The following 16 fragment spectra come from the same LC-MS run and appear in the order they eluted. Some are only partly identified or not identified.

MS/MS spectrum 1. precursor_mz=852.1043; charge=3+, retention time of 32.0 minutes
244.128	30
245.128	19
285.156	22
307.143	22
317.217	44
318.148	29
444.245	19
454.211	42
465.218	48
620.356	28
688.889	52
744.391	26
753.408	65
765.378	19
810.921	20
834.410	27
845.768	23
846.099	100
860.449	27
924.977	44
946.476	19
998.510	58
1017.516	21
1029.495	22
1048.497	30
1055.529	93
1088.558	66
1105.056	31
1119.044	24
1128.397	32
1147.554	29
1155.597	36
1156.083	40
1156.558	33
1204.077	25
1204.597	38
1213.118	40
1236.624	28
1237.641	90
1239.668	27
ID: KDTVNFEVDEHPRPQTTLEGLK via the M+1 peak
Chance of being right: 99%
Assignments:
244.128	30	b2+
245.128	19	unknown
285.156	22	unknown
307.143	22	unknown
317.217	44	y3+
318.148	29	unknown
444.245	19	b4+
454.211	42	unknown
465.218	48	unknown
620.356	28	y11++
688.889	52	y12++
744.391	26	y13-H2O++
753.408	65	y13++
765.378	19	unknown
810.921	20	y14++
834.410	27	b7+
845.768	23	prec-H2O+++
846.099	100	prec-NH3+++
860.449	27	y15++
924.977	44	y16++
946.476	19	unknown
998.510	58	y17++
1017.516	21	unknown
1029.495	22	unknown
1048.497	30	b9+
1055.529	93	y18++
1088.558	66	unknown
1105.056	31	y19++
1119.044	24	b19++
1128.397	32	unknown
1147.554	29	b20++
1155.597	36	y20++
1156.083	40	unknown
1156.558	33	unknown
1204.077	25	b21++
1204.597	38	y21-NH3++
1213.118	40	y21++
1236.624	28	unknown
1237.641	90	unknown
1239.668	27	unknown

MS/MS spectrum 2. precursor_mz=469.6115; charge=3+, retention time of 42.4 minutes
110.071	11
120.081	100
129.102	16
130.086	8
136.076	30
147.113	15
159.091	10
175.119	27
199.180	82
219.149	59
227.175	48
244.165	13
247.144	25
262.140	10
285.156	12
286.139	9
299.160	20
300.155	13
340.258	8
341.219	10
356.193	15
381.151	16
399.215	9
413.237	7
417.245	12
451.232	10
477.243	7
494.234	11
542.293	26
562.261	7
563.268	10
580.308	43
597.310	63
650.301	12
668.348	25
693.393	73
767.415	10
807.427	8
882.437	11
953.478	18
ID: LLILADVAPTSHR via the M+1 peak
Chance of being right: 99%
Assignments:
110.071	11	immonium H
120.081	100	unknown
129.102	16	unknown
130.086	8	unknown
136.076	30	unknown
147.113	15	unknown
159.091	10	unknown
175.119	27	y1+
199.180	82	a2+
219.149	59	unknown
227.175	48	b2+
244.165	13	unknown
247.144	25	unknown
262.140	10	unknown
285.156	12	unknown
286.139	9	internal ADV
299.160	20	y5++
300.155	13	internal LAD
340.258	8	b3+
341.219	10	unknown
356.193	15	y10+++
381.151	16	unknown
399.215	9	unknown
413.237	7	internal ILAD
417.245	12	unknown
451.232	10	unknown
477.243	7	y9++
494.234	11	unknown
542.293	26	unknown
562.261	7	unknown
563.268	10	unknown
580.308	43	unknown
597.310	63	y5+
650.301	12	unknown
668.348	25	y6+
693.393	73	unknown
767.415	10	y7+
807.427	8	unknown
882.437	11	y8+
953.478	18	y9+

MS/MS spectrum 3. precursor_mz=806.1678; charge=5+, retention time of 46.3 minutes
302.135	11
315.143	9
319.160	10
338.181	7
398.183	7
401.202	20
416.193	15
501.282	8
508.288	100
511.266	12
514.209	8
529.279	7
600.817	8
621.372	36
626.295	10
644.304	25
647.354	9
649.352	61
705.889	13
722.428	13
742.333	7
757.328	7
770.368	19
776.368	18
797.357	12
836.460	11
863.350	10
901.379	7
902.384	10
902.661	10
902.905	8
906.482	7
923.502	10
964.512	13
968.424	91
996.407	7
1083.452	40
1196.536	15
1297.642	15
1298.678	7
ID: VSVDPNSGC[Carbamidomethyl]NSC[Carbamidomethyl]EFC[Carbamidomethyl]HSGKPHFC[Carbamidomethyl]PIGGISNTIGIYR via the M+3 peak
Chance of being right: 55%
Assignments:
302.135	11	internal SVD
315.143	9	unknown
319.160	10	unknown
338.181	7	y2+
398.183	7	unknown
401.202	20	b4+
416.193	15	unknown
501.282	8	unknown
508.288	100	y4+
511.266	12	unknown
514.209	8	unknown
529.279	7	unknown
600.817	8	unknown
621.372	36	y5+
626.295	10	unknown
644.304	25	unknown
647.354	9	unknown
649.352	61	unknown
705.889	13	unknown
722.428	13	y6+
742.333	7	unknown
757.328	7	unknown
770.368	19	unknown
776.368	18	unknown
797.357	12	unknown
836.460	11	y7+
863.350	10	unknown
901.379	7	unknown
902.384	10	unknown
902.661	10	unknown
902.905	8	unknown
906.482	7	y8-NH3+
923.502	10	y8+
964.512	13	unknown
968.424	91	unknown
996.407	7	unknown
1083.452	40	unknown
1196.536	15	unknown
1297.642	15	unknown
1298.678	7	unknown

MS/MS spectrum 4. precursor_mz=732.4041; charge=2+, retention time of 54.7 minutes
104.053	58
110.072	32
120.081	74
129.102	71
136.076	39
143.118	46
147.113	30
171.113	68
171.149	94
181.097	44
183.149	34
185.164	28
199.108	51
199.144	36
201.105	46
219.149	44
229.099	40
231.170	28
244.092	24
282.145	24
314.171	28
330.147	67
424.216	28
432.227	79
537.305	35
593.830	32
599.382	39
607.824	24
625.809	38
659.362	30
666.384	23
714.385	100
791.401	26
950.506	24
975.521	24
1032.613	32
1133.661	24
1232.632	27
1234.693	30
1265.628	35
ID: MPTTGTFKPTIGIV via the M+1 peak
Chance of being right: 90%
Assignments:
104.053	58	immonium M
110.072	32	unknown
120.081	74	immonium F
129.102	71	unknown
136.076	39	unknown
143.118	46	unknown
147.113	30	unknown
171.113	68	unknown
171.149	94	unknown
181.097	44	unknown
183.149	34	unknown
185.164	28	unknown
199.108	51	unknown
199.144	36	unknown
201.105	46	a2+
219.149	44	unknown
229.099	40	b2+
231.170	28	y2+
244.092	24	unknown
282.145	24	unknown
314.171	28	unknown
330.147	67	b3+
424.216	28	unknown
432.227	79	unknown
537.305	35	unknown
593.830	32	unknown
599.382	39	y6+
607.824	24	b12-H2O++
625.809	38	unknown
659.362	30	unknown
666.384	23	y13++
714.385	100	unknown
791.401	26	unknown
950.506	24	unknown
975.521	24	unknown
1032.613	32	y10+
1133.661	24	y11+
1232.632	27	b12+
1234.693	30	y12+
1265.628	35	unknown

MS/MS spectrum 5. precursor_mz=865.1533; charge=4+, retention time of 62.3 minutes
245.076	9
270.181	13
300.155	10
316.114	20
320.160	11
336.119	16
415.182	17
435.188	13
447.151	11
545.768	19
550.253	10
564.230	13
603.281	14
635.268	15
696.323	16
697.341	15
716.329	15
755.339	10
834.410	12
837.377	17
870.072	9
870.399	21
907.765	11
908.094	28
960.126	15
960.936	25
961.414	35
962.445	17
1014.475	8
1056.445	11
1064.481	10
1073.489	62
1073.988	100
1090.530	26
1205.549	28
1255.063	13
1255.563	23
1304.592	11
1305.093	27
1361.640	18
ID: no confident match

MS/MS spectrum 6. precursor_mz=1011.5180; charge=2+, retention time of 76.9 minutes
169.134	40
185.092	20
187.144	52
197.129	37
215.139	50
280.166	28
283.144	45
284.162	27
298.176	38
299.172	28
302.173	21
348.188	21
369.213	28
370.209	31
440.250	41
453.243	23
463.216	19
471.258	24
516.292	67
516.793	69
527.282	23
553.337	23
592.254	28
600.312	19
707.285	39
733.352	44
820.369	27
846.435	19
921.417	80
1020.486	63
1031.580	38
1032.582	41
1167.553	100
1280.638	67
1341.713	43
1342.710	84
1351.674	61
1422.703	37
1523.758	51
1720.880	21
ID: TLSPVTAALFVTIDEDSNK via the M+1 peak
Chance of being right: 90%
Assignments:
169.134	40	unknown
185.092	20	internal SP
187.144	52	a2+
197.129	37	b2-H2O+
215.139	50	b2+
280.166	28	internal LSP-H2O
283.144	45	unknown
284.162	27	b3-H2O+
298.176	38	internal LSP
299.172	28	unknown
302.173	21	b3+
348.188	21	y3+
369.213	28	internal PVTA
370.209	31	unknown
440.250	41	internal PVTAA
453.243	23	unknown
463.216	19	y4+
471.258	24	unknown
516.292	67	unknown
516.793	69	unknown
527.282	23	unknown
553.337	23	internal PVTAAL
592.254	28	y5+
600.312	19	unknown
707.285	39	y6+
733.352	44	unknown
820.369	27	y7+
846.435	19	unknown
921.417	80	y8+
1020.486	63	y9+
1031.580	38	unknown
1032.582	41	unknown
1167.553	100	y10+
1280.638	67	y11+
1341.713	43	unknown
1342.710	84	unknown
1351.674	61	y12+
1422.703	37	y13+
1523.758	51	y14+
1720.880	21	unknown

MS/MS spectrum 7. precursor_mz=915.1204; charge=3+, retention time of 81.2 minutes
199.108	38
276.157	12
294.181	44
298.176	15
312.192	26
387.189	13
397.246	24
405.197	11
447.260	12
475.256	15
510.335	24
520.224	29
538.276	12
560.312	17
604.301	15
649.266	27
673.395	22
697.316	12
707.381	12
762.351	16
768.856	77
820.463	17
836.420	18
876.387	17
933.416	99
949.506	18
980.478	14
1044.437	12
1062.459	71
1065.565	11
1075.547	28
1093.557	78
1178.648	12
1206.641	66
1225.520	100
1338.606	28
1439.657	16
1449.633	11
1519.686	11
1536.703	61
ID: IPSLVYFESGIPTLYEGNLEDEEK via the M+1 peak
Chance of being right: 98%
Assignments:
199.108	38	internal PT
276.157	12	y2+
294.181	44	internal IPT-H2O
298.176	15	b3+
312.192	26	internal IPT
387.189	13	y3-H2O+
397.246	24	internal PSLV
405.197	11	y3+
447.260	12	unknown
475.256	15	internal PTLY
510.335	24	b5+
520.224	29	y4+
538.276	12	unknown
560.312	17	internal PSLVY
604.301	15	internal PTLYE
649.266	27	y5+
673.395	22	b6+
697.316	12	unknown
707.381	12	internal PSLVYF
762.351	16	y6+
768.856	77	y13++
820.463	17	b7+
836.420	18	unknown
876.387	17	y7+
933.416	99	y8+
949.506	18	b8+
980.478	14	unknown
1044.437	12	y9-H2O+
1062.459	71	y9+
1065.565	11	a10+
1075.547	28	b10-H2O+
1093.557	78	b10+
1178.648	12	a11+
1206.641	66	b11+
1225.520	100	y10+
1338.606	28	y11+
1439.657	16	y12+
1449.633	11	unknown
1519.686	11	y13-NH3+
1536.703	61	y13+

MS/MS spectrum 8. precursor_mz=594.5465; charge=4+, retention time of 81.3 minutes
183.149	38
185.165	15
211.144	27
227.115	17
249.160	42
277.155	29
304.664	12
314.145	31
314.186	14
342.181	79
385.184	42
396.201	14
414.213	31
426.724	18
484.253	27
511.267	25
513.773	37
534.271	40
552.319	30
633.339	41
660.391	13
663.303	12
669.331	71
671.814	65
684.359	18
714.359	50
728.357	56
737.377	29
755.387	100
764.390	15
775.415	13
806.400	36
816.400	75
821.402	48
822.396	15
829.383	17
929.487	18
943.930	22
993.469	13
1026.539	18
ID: IYLVTQGEELTGLVGMVNC[Carbamidomethyl]LK plus a calcium ion in place of two protons (+37.947 Da), site not determined
Chance of being right: 40%
Assignments:
183.149	38	unknown
185.165	15	unknown
211.144	27	unknown
227.115	17	unknown
249.160	42	a2+
277.155	29	b2+
304.664	12	unknown
314.145	31	unknown
314.186	14	unknown
342.181	79	unknown
385.184	42	unknown
396.201	14	unknown
414.213	31	unknown
426.724	18	unknown
484.253	27	unknown
511.267	25	unknown
513.773	37	unknown
534.271	40	y4+
552.319	30	unknown
633.339	41	y5+
660.391	13	unknown
663.303	12	unknown
669.331	71	unknown
671.814	65	unknown
684.359	18	unknown
714.359	50	unknown
728.357	56	unknown
737.377	29	unknown
755.387	100	unknown
764.390	15	unknown
775.415	13	unknown
806.400	36	unknown
816.400	75	unknown
821.402	48	y7+
822.396	15	unknown
829.383	17	y15++
929.487	18	unknown
943.930	22	y17++
993.469	13	y18++
1026.539	18	unknown

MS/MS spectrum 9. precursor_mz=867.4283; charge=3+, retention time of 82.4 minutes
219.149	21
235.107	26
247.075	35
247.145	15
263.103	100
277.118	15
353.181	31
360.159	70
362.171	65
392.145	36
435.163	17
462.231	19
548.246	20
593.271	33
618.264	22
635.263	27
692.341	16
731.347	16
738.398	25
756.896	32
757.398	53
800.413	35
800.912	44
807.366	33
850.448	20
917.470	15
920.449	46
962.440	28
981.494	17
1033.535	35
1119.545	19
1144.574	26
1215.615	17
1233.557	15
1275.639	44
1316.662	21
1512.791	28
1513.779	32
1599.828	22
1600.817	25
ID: FDVFEDFVSPVTAAQTLLHSSC[Carbamidomethyl]K via the M+2 peak
Chance of being right: 90%
Assignments:
219.149	21	unknown
235.107	26	a2+
247.075	35	unknown
247.145	15	unknown
263.103	100	b2+
277.118	15	unknown
353.181	31	unknown
360.159	70	unknown
362.171	65	b3+
392.145	36	internal FED
435.163	17	unknown
462.231	19	unknown
548.246	20	unknown
593.271	33	unknown
618.264	22	y5+
635.263	27	unknown
692.341	16	unknown
731.347	16	y6+
738.398	25	unknown
756.896	32	y14++
757.398	53	y14++ M+1
800.413	35	y15++
800.912	44	y15++ M+1
807.366	33	unknown
850.448	20	unknown
917.470	15	unknown
920.449	46	unknown
962.440	28	unknown
981.494	17	unknown
1033.535	35	unknown
1119.545	19	unknown
1144.574	26	y10+
1215.615	17	y11+
1233.557	15	unknown
1275.639	44	unknown
1316.662	21	y12+
1512.791	28	y14+
1513.779	32	unknown
1599.828	22	y15+
1600.817	25	unknown

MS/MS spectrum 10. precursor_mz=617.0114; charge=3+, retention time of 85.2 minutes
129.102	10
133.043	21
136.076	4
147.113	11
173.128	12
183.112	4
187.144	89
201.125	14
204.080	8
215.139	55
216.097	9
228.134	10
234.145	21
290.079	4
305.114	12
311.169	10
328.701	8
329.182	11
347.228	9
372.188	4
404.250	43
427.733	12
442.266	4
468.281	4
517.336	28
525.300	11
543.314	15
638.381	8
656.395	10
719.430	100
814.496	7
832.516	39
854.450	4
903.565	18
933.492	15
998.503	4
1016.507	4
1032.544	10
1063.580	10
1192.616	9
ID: TLINTLEC[Carbamidomethyl]ALTTIGLSK via the M+1 peak
Chance of being right: 99%
Assignments:
129.102	10	y1-H2O+
133.043	21	immonium C(cam)
136.076	4	unknown
147.113	11	y1+
173.128	12	internal LS-CO
183.112	4	internal LS-H2O
187.144	89	a2+
201.125	14	internal LS
204.080	8	unknown
215.139	55	b2+
216.097	9	internal NT
228.134	10	internal IN
234.145	21	y2+
290.079	4	internal EC[Carbamidomethyl]
305.114	12	unknown
311.169	10	internal INT-H2O
328.701	8	unknown
329.182	11	internal INT
347.228	9	y3+
372.188	4	unknown
404.250	43	y4+
427.733	12	unknown
442.266	4	b4+
468.281	4	unknown
517.336	28	y5+
525.300	11	b5-H2O+
543.314	15	b5+
638.381	8	b6-H2O+
656.395	10	b6+
719.430	100	y7+
814.496	7	y8-H2O+
832.516	39	y8+
854.450	4	unknown
903.565	18	unknown
933.492	15	unknown
998.503	4	b9-H2O+
1016.507	4	b9+
1032.544	10	unknown
1063.580	10	y10+
1192.616	9	y11+

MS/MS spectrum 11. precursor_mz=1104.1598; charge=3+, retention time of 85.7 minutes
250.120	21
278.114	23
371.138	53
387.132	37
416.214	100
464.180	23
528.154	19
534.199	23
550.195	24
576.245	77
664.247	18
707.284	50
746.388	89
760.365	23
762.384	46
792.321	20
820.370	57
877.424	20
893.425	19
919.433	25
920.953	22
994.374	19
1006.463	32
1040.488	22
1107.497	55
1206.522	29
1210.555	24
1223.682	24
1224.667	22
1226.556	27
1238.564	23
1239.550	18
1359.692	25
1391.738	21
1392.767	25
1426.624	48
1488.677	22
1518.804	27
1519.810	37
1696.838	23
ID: NYDGDVQSDIVAQGYGSLGMMTSVLMC[Carbamidomethyl]PDGK via the M+2 peak
Chance of being right: 90%
Assignments:
250.120	21	a2+
278.114	23	b2+
371.138	53	unknown
387.132	37	unknown
416.214	100	y4+
464.180	23	unknown
528.154	19	unknown
534.199	23	unknown
550.195	24	unknown
576.245	77	y5+
664.247	18	b6+
707.284	50	y6+
746.388	89	unknown
760.365	23	unknown
762.384	46	unknown
792.321	20	b7+
820.370	57	y7+
877.424	20	unknown
893.425	19	unknown
919.433	25	y8+
920.953	22	unknown
994.374	19	b9+
1006.463	32	y9+
1040.488	22	unknown
1107.497	55	y10+
1206.522	29	b11+
1210.555	24	unknown
1223.682	24	unknown
1224.667	22	unknown
1226.556	27	unknown
1238.564	23	y11+
1239.550	18	unknown
1359.692	25	unknown
1391.738	21	unknown
1392.767	25	unknown
1426.624	48	y13+
1488.677	22	unknown
1518.804	27	unknown
1519.810	37	unknown
1696.838	23	unknown

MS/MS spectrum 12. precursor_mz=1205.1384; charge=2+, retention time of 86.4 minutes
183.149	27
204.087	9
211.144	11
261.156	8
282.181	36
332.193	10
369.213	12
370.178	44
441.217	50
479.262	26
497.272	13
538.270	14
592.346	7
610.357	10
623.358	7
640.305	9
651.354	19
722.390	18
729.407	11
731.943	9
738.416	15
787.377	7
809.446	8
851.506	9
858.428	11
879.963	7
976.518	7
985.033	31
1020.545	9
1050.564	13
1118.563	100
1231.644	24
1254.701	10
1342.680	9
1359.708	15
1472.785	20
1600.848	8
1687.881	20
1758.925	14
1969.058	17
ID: C[Pyro-carbamidomethyl]IIAPIASQLQIPYEHIFANK
Chance of being right: 70%
Assignments:
183.149	27	internal PI-CO
204.087	9	unknown
211.144	11	internal PI
261.156	8	y2+
282.181	36	internal IAP
332.193	10	y3+
369.213	12	internal PIAS
370.178	44	b3+
441.217	50	b4+
479.262	26	y4+
497.272	13	internal PIASQ
538.270	14	b5+
592.346	7	y5+
610.357	10	internal PIASQL
623.358	7	a6+
640.305	9	internal PYEHI
651.354	19	b6+
722.390	18	b7+
729.407	11	y6+
731.943	9	unknown
738.416	15	unknown
787.377	7	internal PYEHIF
809.446	8	unknown
851.506	9	unknown
858.428	11	unknown
879.963	7	y15++
976.518	7	y17-NH3++
985.033	31	y17++
1020.545	9	y18++
1050.564	13	b10+
1118.563	100	y9+
1231.644	24	y10+
1254.701	10	unknown
1342.680	9	y11-NH3+
1359.708	15	y11+
1472.785	20	y12+
1600.848	8	y13+
1687.881	20	y14+
1758.925	14	y15+
1969.058	17	y17+

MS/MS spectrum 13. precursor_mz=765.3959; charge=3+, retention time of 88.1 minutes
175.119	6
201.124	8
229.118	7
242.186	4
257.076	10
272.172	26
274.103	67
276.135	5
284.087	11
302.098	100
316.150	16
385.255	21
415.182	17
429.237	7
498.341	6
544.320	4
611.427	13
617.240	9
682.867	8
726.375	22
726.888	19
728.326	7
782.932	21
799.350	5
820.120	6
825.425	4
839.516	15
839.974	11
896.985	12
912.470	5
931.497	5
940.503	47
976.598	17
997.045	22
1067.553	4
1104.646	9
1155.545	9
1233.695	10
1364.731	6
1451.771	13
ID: [Carbamidomethyl]-DEISDLLSMEQHIDLIIPR
Chance of being right: 70%
Assignments:
175.119	6	y1+
201.124	8	internal IS
229.118	7	internal DL
242.186	4	unknown
257.076	10	unknown
272.172	26	y2+
274.103	67	a2+
276.135	5	unknown
284.087	11	b2-H2O+
302.098	100	b2+
316.150	16	internal ISD
385.255	21	y3+
415.182	17	b3+
429.237	7	internal ISDL
498.341	6	y4+
544.320	4	y9-NH3++
611.427	13	y5+
617.240	9	b5+
682.867	8	y11++
726.375	22	unknown
726.888	19	unknown
728.326	7	b12++
782.932	21	y13++
799.350	5	unknown
820.120	6	unknown
825.425	4	unknown
839.516	15	unknown
839.974	11	unknown
896.985	12	y15++
912.470	5	unknown
931.497	5	y16-H2O++
940.503	47	y16++
976.598	17	y8+
997.045	22	y17++
1067.553	4	unknown
1104.646	9	y9+
1155.545	9	unknown
1233.695	10	y10+
1364.731	6	y11+
1451.771	13	y12+

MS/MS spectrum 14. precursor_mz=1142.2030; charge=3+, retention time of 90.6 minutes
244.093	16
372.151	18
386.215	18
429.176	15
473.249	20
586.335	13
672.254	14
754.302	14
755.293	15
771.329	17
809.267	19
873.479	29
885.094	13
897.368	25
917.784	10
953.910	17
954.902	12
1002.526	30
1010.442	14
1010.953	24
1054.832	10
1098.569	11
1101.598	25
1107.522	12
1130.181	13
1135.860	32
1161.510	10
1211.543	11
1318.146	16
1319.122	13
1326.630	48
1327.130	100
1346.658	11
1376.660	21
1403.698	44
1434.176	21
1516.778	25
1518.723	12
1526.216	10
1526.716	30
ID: NEQGQDVPLTEM[Oxidation]EGINILGNMVESSILSPNR plus an aluminium ion in place of three protons (+23.958 Da), site not determined
Chance of being right: 90%
Assignments:
244.093	16	b2+
372.151	18	b3+
386.215	18	y3+
429.176	15	b4+
473.249	20	y4+
586.335	13	y5+
672.254	14	b6+
754.302	14	b7-NH3+
755.293	15	unknown
771.329	17	b7+
809.267	19	unknown
873.479	29	y8+
885.094	13	unknown
897.368	25	unknown
917.784	10	unknown
953.910	17	unknown
954.902	12	unknown
1002.526	30	y9+
1010.442	14	unknown
1010.953	24	unknown
1054.832	10	unknown
1098.569	11	unknown
1101.598	25	y10+
1107.522	12	y20++
1130.181	13	unknown
1135.860	32	unknown
1161.510	10	unknown
1211.543	11	b11+
1318.146	16	unknown
1319.122	13	y24-NH3++
1326.630	48	unknown
1327.130	100	unknown
1346.658	11	y12+
1376.660	21	unknown
1403.698	44	y13+
1434.176	21	unknown
1516.778	25	y14+
1518.723	12	y28-NH3++
1526.216	10	unknown
1526.716	30	unknown

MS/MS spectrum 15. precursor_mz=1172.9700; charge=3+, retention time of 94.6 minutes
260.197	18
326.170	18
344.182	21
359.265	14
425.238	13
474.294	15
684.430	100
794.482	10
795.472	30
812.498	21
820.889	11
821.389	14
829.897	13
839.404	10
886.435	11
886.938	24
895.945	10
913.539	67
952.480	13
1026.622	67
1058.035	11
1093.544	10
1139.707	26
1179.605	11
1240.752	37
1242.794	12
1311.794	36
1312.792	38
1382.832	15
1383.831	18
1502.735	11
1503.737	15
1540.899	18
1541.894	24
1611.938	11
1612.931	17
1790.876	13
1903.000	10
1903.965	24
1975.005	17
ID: TEIFN[Deamidated]DNLGTHFLSSLIAGTAATLLTQPLDVLK via the M+2 peak
Chance of being right: 45%
Other possibilities: TEIFNDN[Deamidated]LGTHFLSSLIAGTAATLLTQPLDVLK via the M+2 peak (confidence 40%)
Assignments (first sequence):
260.197	18	y2+
326.170	18	b3-H2O+
344.182	21	b3+
359.265	14	y3+
425.238	13	internal PLDV
474.294	15	y4+
684.430	100	y6+
794.482	10	y7-H2O+
795.472	30	y7-NH3+
812.498	21	y7+
820.889	11	unknown
821.389	14	unknown
829.897	13	unknown
839.404	10	b15++
886.435	11	unknown
886.938	24	b16-H2O++
895.945	10	b16++
913.539	67	y8+
952.480	13	b17++
1026.622	67	y9+
1058.035	11	b20-H2O++
1093.544	10	b21-H2O++
1139.707	26	y10+
1179.605	11	b23-H2O++
1240.752	37	y11+
1242.794	12	unknown
1311.794	36	y12+
1312.792	38	y12+ M+1
1382.832	15	y13+
1383.831	18	y13+ M+1
1502.735	11	unknown
1503.737	15	b13+
1540.899	18	y15+
1541.894	24	y15+ M+1
1611.938	11	y16+
1612.931	17	y16+ M+1
1790.876	13	b16+
1903.000	10	unknown
1903.965	24	b17+
1975.005	17	b18+

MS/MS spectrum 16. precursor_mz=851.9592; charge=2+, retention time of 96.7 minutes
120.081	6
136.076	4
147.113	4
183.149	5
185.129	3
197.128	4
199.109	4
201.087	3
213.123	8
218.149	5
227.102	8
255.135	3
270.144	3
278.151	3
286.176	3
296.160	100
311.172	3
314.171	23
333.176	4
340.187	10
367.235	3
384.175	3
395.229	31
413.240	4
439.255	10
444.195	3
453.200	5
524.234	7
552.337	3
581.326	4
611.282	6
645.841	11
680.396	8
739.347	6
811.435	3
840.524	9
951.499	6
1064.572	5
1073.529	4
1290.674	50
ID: [Formyl]-ALTVPELVLQMFDAK
Chance of being right: 80%
Other possibilities: ALT[Formyl]VPELVLQMFDAK (confidence 5%)
Positional isomers that this scan does not fully resolve.
Assignments (first sequence):
120.081	6	immonium F
136.076	4	unknown
147.113	4	y1+
183.149	5	unknown
185.129	3	a2+
197.128	4	internal VP
199.109	4	internal PE-CO
201.087	3	unknown
213.123	8	b2+
218.149	5	y2+
227.102	8	internal PE
255.135	3	unknown
270.144	3	unknown
278.151	3	unknown
286.176	3	a3+
296.160	100	b3-H2O+
311.172	3	unknown
314.171	23	b3+
333.176	4	y3+
340.187	10	internal PEL
367.235	3	unknown
384.175	3	unknown
395.229	31	b4-H2O+
413.240	4	b4+
439.255	10	internal VPEL
444.195	3	unknown
453.200	5	unknown
524.234	7	unknown
552.337	3	internal PELVL
581.326	4	unknown
611.282	6	y5+
645.841	11	y11++
680.396	8	internal PELVLQ
739.347	6	y6+
811.435	3	unknown
840.524	9	unknown
951.499	6	y8+
1064.572	5	y9+
1073.529	4	unknown
1290.674	50	y11+

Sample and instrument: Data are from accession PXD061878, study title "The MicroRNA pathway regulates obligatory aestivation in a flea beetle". The sample was sourced from Psylliodes chrysocephalus. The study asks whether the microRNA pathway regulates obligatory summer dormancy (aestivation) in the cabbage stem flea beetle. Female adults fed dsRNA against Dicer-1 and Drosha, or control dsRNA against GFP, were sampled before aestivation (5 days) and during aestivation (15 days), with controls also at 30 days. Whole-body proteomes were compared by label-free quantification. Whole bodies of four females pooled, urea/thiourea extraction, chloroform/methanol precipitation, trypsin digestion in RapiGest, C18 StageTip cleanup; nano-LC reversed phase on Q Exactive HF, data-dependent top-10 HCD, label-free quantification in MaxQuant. Recorded for this sample: material: whole body, adult females (pool of 4). The digestion used trypsin. The experiment used HCD for fragmentation.